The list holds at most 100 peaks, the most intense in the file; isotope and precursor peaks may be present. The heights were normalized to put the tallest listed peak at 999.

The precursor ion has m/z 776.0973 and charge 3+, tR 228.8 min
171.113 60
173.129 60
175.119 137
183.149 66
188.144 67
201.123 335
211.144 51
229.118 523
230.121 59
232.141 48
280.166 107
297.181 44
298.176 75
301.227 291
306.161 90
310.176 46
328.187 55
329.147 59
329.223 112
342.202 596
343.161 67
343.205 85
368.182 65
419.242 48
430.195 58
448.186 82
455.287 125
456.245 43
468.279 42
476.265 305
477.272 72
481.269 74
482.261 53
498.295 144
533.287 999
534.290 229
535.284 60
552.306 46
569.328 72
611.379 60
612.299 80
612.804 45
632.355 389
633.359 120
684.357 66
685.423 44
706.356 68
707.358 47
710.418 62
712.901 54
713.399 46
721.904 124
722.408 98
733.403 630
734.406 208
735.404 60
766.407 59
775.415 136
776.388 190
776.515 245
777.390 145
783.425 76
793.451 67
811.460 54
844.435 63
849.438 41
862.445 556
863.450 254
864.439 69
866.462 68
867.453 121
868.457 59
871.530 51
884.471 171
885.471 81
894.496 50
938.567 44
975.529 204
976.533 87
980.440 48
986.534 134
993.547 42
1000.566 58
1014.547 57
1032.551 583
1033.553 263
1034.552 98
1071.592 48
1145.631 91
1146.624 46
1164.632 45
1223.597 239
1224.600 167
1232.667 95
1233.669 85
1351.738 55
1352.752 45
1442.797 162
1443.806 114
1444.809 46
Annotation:
mz,ion
175.119,y1
306.161,y2
419.242,y3
476.265,y4
533.287,y5
632.355,y6
733.403,y7
862.445,y8
975.529,y9
1032.551,y10
1145.631,y11
1232.667,y12
1442.797,y14
721.904,y14++
229.118,b2
342.202,b3
455.287,b4
569.328,b5
684.357,b6
783.425,b7
884.471,b8
1351.738,b13
844.435,y8-H2O
1014.547,y10-H2O
712.901,y14-H2O++
552.306,b5-NH3
866.462,b8-H2O
867.453,b8-NH3
201.123,a2
171.113,LG internal
183.149,PL-CO internal
211.144,PL internal
280.166,VTP-H2O internal
298.176,VTP internal
329.147,NDV internal
343.161,LND internal
430.195,NDVT internal
456.245,LLND internal
468.279,PLSLG internal
230.121,b2 M+1
343.205,b3 M+1
477.272,y4 M+1
534.290,y5 M+1
633.359,y6 M+1
713.399,y14-H2O++ M+1
722.408,y14++ M+1
734.406,y7 M+1
735.404,y7 M+2
863.450,y8 M+1
868.457,b8-NH3 M+1
885.471,b8 M+1
976.533,y9 M+1
1033.553,y10 M+1
1034.552,y10 M+2
1146.624,y11 M+1
1233.669,y12 M+1
1352.752,b13 M+1
1443.806,y14 M+1
1444.809,y14 M+2
Peptide: DLLLNDVTPLSLGLETVGGLMR, 99%
Modified residues: none
Theoretical neutral mass: 2325.2614 Da
Precursor mass error: +3.7 ppm
Share of listed intensity explained: 73%
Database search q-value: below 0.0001
Precursor neutral mass: 2325.270 Da
Order taken from the database: D1-L2, P9-L10

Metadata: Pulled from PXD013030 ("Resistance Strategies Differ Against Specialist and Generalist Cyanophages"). Sample conditions: organism: Synechococcus; treatment: cyanophage infection. Digested with trypsin. Fragmentation was carried out by HCD, with Q Exactive as the instrument.